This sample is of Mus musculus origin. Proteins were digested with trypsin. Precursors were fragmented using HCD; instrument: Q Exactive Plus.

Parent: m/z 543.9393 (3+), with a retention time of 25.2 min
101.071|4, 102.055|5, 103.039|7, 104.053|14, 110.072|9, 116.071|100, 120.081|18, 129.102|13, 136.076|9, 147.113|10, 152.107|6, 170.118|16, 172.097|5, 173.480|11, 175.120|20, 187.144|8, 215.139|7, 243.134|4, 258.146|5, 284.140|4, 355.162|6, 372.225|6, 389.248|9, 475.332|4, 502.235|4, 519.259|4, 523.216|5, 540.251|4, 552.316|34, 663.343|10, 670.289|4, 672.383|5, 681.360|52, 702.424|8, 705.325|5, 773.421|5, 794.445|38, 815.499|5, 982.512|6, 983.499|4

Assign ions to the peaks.
y4 681.360
y5 794.445
y3 552.316
y1 175.120
immonium F 120.081
immonium M 104.053
y4-H2O 663.343
y2 389.248
immonium Y 136.076
int(LE-CO) 215.139
y2-NH3 372.225
b3-H2O 355.162
y7 982.512
a1 102.055
b2 258.146
b6 705.325
int(LE) 243.134
immonium Q 101.071
int(KDFQ) 519.259
b4-H2O 502.235

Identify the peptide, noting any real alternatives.
EKDFQGMLEYK(hib)R
ID confidence: fairly high

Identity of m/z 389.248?
The ion observed at m/z 389.248 is y2. It represents the last 2 residues (KR), charge 1+.

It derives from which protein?
Unconventional myosin-Va (Myo5a, Q99104), residues 1468 to 1479.